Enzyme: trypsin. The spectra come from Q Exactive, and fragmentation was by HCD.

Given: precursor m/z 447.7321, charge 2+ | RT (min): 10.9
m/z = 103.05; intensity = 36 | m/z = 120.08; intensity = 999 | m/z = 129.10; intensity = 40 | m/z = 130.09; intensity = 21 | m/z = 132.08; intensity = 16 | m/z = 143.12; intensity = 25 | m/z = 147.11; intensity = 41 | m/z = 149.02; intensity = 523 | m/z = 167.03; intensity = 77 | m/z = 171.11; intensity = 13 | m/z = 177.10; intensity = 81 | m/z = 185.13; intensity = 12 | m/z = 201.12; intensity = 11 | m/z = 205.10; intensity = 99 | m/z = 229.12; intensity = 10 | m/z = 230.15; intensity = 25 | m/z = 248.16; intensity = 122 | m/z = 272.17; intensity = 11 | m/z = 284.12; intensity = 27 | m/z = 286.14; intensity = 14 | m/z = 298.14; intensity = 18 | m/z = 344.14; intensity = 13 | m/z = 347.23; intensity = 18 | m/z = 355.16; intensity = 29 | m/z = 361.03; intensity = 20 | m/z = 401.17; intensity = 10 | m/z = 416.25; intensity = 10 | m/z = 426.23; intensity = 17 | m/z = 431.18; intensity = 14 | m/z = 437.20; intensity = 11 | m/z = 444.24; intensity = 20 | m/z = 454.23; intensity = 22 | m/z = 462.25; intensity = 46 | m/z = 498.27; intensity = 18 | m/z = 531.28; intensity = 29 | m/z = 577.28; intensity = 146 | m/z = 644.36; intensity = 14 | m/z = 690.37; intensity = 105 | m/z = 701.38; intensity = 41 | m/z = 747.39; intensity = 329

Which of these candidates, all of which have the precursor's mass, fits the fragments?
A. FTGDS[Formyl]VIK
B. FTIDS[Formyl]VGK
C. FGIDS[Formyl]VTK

Answer: C

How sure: probable, 90%
What each peak is:
120.08  imm F
129.10  y(1)-H2O
130.09  y(1)-NH3
143.12  internal-GI-CO
147.11  y(1)
171.11  internal-GI
177.10  a(2)
201.12  internal-VT
205.10  b(2)
229.12  internal-ID
230.15  y(2)-H2O
248.16  y(2)
286.14  internal-GID
344.14  internal-IDS[Formyl]
347.23  y(3)
401.17  internal-GIDS[Formyl]
431.18  internal-DS[Formyl]VT
444.24  y(4)-H2O
462.25  y(4)
577.28  y(5)
690.37  y(6)
747.39  y(7)